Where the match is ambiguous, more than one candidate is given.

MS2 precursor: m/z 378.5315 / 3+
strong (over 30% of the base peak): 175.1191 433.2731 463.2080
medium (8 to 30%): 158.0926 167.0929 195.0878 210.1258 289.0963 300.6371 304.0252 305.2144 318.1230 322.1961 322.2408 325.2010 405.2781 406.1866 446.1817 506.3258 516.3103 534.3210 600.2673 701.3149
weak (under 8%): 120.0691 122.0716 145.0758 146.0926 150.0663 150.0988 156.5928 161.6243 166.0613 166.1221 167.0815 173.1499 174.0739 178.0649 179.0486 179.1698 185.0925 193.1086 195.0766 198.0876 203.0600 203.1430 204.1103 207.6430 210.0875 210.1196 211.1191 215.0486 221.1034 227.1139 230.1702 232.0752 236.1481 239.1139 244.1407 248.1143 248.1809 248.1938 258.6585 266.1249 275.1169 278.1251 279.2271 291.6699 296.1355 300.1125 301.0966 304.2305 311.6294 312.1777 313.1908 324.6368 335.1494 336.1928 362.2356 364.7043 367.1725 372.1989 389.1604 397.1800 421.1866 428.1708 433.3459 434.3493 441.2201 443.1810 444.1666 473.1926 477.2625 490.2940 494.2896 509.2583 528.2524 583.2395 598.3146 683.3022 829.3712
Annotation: 463.2080 (y4); 433.2731 (b1); 175.1191 (y1); 318.1230 (y2-17); 305.2144 (cleaved tag); 600.2673 (y5); 405.2781 (a1); 300.6371 (y5^2+); 701.3149 (y6); 534.3210 (b2); 195.0878 (internal HG); 158.0926 (y1-17); 406.1866 (y3); 446.1817 (y4-17); 516.3103 (b2-18); 289.0963 (internal GAC(cam)); 506.3258 (a2); 167.0929 (internal HG-28); 239.1139 (internal TH); 335.1494 (y2); 211.1191 (internal TH-28); 583.2395 (y5-17); 336.1928 (b3^2+); 364.7043 (b4^2+); 232.0752 (internal AC(cam)); 389.1604 (y3-17); 266.1249 (internal HGA); 296.1355 (internal THG); 367.1725 (internal THGA); 221.1034 (internal TH-18); 278.1251 (internal THG-18); 683.3022 (y6-18)
Leading candidate: (tmtpro)-QTHGAC(cam)R
Confidence: confident, 99%
Elemental formula: C39[13C]7H77N15[15N]2O14S
Matched intensity: 66%
Cleavages seen: 6 of 6
Organism: Rattus norvegicus

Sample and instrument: The origin of the sample is Rattus norvegicus. Conditions of this sample: strain: Wistar (RjHan:WI), male; material: liver; fraction: 2. For digestion, trypsin was used. Mass spectrometer Q Exactive HF, fragmentation HCD.